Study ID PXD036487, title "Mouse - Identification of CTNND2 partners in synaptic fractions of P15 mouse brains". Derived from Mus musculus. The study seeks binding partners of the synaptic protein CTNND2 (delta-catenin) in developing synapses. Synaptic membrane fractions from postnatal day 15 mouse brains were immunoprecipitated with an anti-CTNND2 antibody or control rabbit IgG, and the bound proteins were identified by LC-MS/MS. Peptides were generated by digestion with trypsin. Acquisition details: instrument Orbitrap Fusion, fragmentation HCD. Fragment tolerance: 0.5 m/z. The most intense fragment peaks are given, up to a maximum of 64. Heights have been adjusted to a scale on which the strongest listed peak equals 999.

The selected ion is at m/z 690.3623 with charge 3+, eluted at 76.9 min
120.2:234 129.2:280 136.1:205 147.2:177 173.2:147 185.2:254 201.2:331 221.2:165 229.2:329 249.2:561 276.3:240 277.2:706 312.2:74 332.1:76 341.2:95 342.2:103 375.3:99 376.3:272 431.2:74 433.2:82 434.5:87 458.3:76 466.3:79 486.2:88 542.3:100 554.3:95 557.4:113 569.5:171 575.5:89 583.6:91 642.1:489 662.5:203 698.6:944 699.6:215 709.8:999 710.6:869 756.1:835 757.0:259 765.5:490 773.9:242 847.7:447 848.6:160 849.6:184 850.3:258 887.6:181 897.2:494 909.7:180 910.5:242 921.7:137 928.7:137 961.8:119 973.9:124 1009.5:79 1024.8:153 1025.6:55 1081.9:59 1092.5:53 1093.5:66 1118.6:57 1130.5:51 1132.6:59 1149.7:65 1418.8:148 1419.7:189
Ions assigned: 129.2 y1-H2O | 136.1 imm. Y | 147.2 y1 | 249.2 a2 | 277.2 b2 | 376.3 b3 | 458.3 y5-NH3 | 542.3 b9++ | 575.5 y10++ | 709.8 y13++ | 773.9 y14++ | 847.7 y15++ | 897.2 y16++ | 961.8 y17++ | 1132.6 y10-NH3 | 1149.7 y10 | 1418.8 y13
Peptide candidates:
1) FEVFQPGDYIIREGTIGK [0.90]
Mods: none | Intensity explained: 34% | Backbone bonds with an ion: 8 of 17 | Precursor neutral mass: 2068.065 Da